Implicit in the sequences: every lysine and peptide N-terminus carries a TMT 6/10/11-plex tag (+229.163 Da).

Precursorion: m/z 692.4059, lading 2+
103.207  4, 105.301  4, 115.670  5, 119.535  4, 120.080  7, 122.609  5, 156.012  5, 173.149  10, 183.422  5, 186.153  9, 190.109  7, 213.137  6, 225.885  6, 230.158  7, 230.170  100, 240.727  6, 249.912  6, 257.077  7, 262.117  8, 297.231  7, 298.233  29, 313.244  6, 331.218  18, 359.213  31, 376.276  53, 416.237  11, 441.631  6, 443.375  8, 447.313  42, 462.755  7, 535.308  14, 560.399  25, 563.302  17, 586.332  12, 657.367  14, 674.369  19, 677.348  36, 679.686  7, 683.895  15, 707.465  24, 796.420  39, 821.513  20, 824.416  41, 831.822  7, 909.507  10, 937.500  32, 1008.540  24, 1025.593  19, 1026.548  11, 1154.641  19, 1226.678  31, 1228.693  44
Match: EGFNFLAK
P(correct): 99%
Competing matches: none found
Modified residues: only the fixed ones; Chemical formula: C60[13C]8H104N12[15N]2O16; Monoisotopic mass: 1382.7964 Da; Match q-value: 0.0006; Organism: Canis lupus; Measured neutral mass: 1382.797 Da; Order not shown by the fragments: none
Peak annotations: 376.276 y1, 447.313 y2, 560.399 y3, 707.465 y4, 821.513 y5, 1025.593 y7, 359.213 b1, 416.237 b2, 563.302 b3, 677.348 b4, 824.416 b5, 937.500 b6, 1008.540 b7, 331.218 a1, 535.308 a3, 796.420 a5, 909.507 a6, 683.895 prec-17^2, 262.117 internal FN, 120.080 Imm-F, 230.170 whole tag

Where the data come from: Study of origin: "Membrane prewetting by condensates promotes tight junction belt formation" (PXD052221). The sample material stems from Canis lupus familiaris. Experimental condition: strain: MDCK-II. The protein sample was treated with trypsin for digestion. Note that the instrument was Orbitrap Fusion Lumos.